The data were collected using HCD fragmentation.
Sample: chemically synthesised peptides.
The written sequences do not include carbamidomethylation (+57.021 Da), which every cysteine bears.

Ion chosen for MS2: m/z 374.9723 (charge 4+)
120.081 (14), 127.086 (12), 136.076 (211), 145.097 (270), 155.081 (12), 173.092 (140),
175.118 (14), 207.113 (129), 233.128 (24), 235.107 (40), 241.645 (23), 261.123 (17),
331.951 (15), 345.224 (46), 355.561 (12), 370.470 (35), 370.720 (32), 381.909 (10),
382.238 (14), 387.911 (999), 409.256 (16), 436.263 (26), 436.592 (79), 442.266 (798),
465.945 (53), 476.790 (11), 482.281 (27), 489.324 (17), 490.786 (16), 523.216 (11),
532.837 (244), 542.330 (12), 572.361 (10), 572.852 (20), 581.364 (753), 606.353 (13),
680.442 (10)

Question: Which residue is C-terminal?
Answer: Arginine [R].

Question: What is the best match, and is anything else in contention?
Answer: TAYPSLRLLHAVR
Confidence: 99%

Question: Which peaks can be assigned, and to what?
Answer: 136.076 is imm Y; 145.097 is a2; 155.081 is b2-H2O; 173.092 is b2; 175.118 is y1; 207.113 is int AY-CO; 233.128 is int YP-CO; 235.107 is int AY; 241.645 is y4^2; 261.123 is int YP; 331.951 is y11^4; 345.224 is y3; 355.561 is y9^3; 370.470 is precursor-H2O^4; 370.720 is precursor-NH3^4; 387.911 is y10^3; 442.266 is y11^3; 465.945 is y12^3; 482.281 is y4; 489.324 is y8^2; 532.837 is y9^2; 572.361 is y10-H2O^2; 572.852 is y10-NH3^2; 581.364 is y10^2; 680.442 is int PSLRLL